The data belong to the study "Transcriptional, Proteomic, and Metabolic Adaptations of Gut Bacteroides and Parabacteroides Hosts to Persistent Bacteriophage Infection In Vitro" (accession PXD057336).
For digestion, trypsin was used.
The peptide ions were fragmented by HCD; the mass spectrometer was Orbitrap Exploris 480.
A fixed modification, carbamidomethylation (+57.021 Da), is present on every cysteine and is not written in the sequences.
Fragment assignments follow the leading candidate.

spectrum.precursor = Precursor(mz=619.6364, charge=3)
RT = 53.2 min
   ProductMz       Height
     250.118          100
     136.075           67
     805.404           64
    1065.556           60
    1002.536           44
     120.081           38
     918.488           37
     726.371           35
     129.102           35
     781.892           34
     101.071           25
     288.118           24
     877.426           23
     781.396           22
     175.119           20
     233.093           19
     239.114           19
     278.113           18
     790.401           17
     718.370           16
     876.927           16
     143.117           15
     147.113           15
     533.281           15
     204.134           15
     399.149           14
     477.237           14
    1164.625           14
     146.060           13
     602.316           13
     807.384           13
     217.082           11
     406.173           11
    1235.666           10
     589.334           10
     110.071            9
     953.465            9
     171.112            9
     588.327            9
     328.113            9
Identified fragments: 101.071 = imm(Q), 120.081 = imm(F), 129.102 = y1-H2O, 136.075 = imm(Y), 143.117 = internal-AV-CO, 147.113 = y1, 171.112 = internal-AV, 204.134 = y2, 217.082 = internal-SE, 250.118 = a2, 278.113 = b2, 288.118 = internal-SEA, 406.173 = b3, 477.237 = internal-FLSE, 533.281 = y9(2+), 589.334 = y5, 718.370 = y6, 726.371 = y13(2+), 781.396 = y14-H2O(2+), 781.892 = y14-NH3(2+), 790.401 = y14(2+), 805.404 = y7, 918.488 = y8, 1065.556 = y9, 1164.625 = y10, 1235.666 = y11
Likeliest peptide: NYQSEAVFLSEEQKGK 0.99
Modifications: none
Monoisotopic mass: 1855.8952 Da
Precursor mass error: -4.2 ppm
Order not shown by the fragments: N1-Y2, S4-E5, E12-K14